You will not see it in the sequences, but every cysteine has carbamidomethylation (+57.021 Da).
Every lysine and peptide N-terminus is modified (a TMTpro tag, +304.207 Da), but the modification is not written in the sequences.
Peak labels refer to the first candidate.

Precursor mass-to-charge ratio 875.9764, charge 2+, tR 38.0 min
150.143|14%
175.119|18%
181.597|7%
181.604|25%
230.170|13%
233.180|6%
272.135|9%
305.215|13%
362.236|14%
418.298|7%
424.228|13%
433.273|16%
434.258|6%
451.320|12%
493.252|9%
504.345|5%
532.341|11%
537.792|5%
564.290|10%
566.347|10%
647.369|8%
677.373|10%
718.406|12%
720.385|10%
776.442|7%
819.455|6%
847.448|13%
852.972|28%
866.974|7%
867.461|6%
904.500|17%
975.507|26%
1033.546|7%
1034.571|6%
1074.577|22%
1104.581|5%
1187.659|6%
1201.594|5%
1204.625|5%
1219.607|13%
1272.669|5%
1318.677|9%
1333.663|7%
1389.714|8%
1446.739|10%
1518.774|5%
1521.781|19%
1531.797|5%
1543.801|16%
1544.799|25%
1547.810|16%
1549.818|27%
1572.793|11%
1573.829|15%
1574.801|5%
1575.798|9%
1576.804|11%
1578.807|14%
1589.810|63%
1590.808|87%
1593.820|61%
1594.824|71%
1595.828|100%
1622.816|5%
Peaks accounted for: 175.119 y1+, 272.135 y2-NH3+, 305.215 cleaved tag, 362.236 b1+, 433.273 b2+, 493.252 y4+, 504.345 a3+, 532.341 b3+, 564.290 y5+, 647.369 b4+, 677.373 y6+, 718.406 b5+, 776.442 y7+, 819.455 a6+, 847.448 b6+, 866.974 prec-H2O++, 867.461 prec-NH3++, 904.500 y8+, 975.507 b7+, 1033.546 y9+, 1074.577 b8+, 1104.581 y10+, 1187.659 b9+, 1201.594 y11-H2O+, 1219.607 y11+, 1318.677 y12+, 1389.714 y13+
Rank 1: GAVS[+27.9949]AEQVIAGFNR
P(correct): 90%
Next best: none
Modifications: formylation on S4
Precursor error: +2.7 ppm
Intensity explained: 28%
Cleavages seen: 11 of 13
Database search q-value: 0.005
Source protein: Prefoldin subunit 2 (Pfdn2, O70591)
Residues: 19-32
Protein's organism: Mus musculus
Residues the ladder does not order: G11-N13

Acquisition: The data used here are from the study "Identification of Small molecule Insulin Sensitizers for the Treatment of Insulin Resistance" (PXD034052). Species sampled: Mus musculus. Reduction, alkylation, SP3 cleanup, trypsin/Lys-C digestion, TMTpro-16plex labelling, pooling, basic pH reverse-phase fractionation (24 fractions, 12 analysed), stage-tip desalting, LC-MS/MS on Orbitrap Eclipse. Sample conditions: multiplex: pooled TMTpro-16plex channels of mixed experimental conditions. Digestion protease: trypsin. Spectra from Orbitrap Eclipse, fragmentation method HCD.